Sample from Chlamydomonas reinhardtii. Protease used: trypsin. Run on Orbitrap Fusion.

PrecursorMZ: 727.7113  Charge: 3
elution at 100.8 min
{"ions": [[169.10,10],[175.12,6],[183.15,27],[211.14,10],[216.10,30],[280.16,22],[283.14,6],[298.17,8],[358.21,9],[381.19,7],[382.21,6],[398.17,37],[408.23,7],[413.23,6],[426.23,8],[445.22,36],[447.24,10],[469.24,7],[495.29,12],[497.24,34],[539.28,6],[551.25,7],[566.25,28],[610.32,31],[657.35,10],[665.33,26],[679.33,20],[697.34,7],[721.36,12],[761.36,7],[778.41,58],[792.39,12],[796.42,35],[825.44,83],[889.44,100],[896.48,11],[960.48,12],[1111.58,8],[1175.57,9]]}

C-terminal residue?
Lysine, i.e. K.

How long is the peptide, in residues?
It contains 22 residues.

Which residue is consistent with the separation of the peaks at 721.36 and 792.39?
Here the gap is 71.03, a match for alanine (A) with its residue mass of 71.04.

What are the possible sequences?
DPNAVISVPISQAPAGLEAGM[Oxidation]K - very high, 99%

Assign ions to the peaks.
| m/z | ion |
|---|---|
| 551.25 | y5 |
| 721.36 | y7 |
| 792.39 | y8 |
| 889.44 | y9 |
| 445.22 | y9^2+ |
| 960.48 | y10 |
| 1175.57 | y12 |
| 398.17 | b4 |
| 497.24 | b5 |
| 610.32 | b6 |
| 697.34 | b7 |
| 796.42 | b8 |
| 358.21 | y4-CH4SO |
| 657.35 | y7-CH4SO |
| 825.44 | y9-CH4SO |
| 413.23 | y9-CH4SO^2+ |
| 896.48 | y10-CH4SO |
| 679.33 | b7-H2O |
| 778.41 | b8-H2O |
| 469.24 | a5 |
| 169.10 | internal AP |
| 183.15 | internal PI-CO |
| 211.14 | internal PI |
| 216.10 | internal SQ |
| 280.16 | internal PIS-H2O |
| 283.14 | internal PNA |
| 298.17 | internal PIS |
| 382.21 | internal PNAV |
| 426.23 | internal PISQ |
| 495.29 | internal PNAVI |
| 539.28 | internal PAGLEA |

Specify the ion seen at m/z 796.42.
Ion: b8. m/z: 796.42. Corresponds to the first 8 residues (DPNAVISV), charge 1+.

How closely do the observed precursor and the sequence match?
The calculated value is m/z 727.7122, and the resulting error is -1.2 ppm.